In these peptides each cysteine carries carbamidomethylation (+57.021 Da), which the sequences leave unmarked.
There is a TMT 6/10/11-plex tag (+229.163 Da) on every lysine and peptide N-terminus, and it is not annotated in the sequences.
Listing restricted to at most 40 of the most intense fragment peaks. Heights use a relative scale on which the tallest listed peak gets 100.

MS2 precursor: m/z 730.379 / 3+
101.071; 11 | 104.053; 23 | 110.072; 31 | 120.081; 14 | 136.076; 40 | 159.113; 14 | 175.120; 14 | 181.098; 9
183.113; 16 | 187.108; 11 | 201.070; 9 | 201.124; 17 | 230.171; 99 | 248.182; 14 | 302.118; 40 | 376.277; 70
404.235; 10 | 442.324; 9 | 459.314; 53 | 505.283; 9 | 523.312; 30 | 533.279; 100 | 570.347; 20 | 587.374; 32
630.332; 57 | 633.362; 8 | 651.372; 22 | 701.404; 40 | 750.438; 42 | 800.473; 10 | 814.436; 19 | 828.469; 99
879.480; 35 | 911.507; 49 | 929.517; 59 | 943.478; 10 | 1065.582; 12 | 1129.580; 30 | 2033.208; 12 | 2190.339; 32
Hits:
#1 SSEPVVTMSVEYQM[+15.9949]K (0.99)
Formula: C89[13C]8H159N19[15N]2O31S2; Theoretical neutral mass: 2188.1161 Da; Share of listed intensity explained: 80%; Backbone bonds with an ion: 11 of 14; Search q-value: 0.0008; From protein: Protein SON (SON, P18583); Position in protein: 259-273; Measured neutral mass: 2188.115 Da
Matched peaks: imm(Q) at 101.071, imm(M) at 104.053, imm(Y) at 136.076, internal-SV-CO at 159.113, internal-VT-H2O at 183.113, internal-SV at 187.108, internal-VT at 201.124, cleaved tag at 230.171, y1 at 376.277, b2 at 404.235, y2-CH4SO at 459.314, a3 at 505.283, y2 at 523.312, b3 at 533.279, y3-CH4SO at 587.374, b4 at 630.332, y3-H2O at 633.362, y3 at 651.372, y4-CH4SO at 750.438, a6 at 800.473, y4 at 814.436, b6 at 828.469, y5-CH4SO at 879.480, b7-H2O at 911.507, b7 at 929.517, y5 at 943.478, y7-CH4SO at 1065.582, y7 at 1129.580

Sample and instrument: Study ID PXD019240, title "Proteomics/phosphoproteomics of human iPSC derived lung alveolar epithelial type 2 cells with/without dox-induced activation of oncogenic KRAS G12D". In terms of species, the sample is from Homo sapiens. Recorded for this sample: strain: iPSC line with NKX2-1 GFP and SFTPC tdTomato reporters; material: iPSC-derived alveolar epithelial type 2 cells; genotype: doxycycline-inducible KRAS G12D in AAVS1; extract: whole proteome; tmt mix: doxycycline vs vehicle. Peptides were generated by digestion with trypsin. Note that the instrument was Q Exactive HF-X. Fragment m/z values are singly charged equivalents where a charge could be assigned, and as recorded otherwise.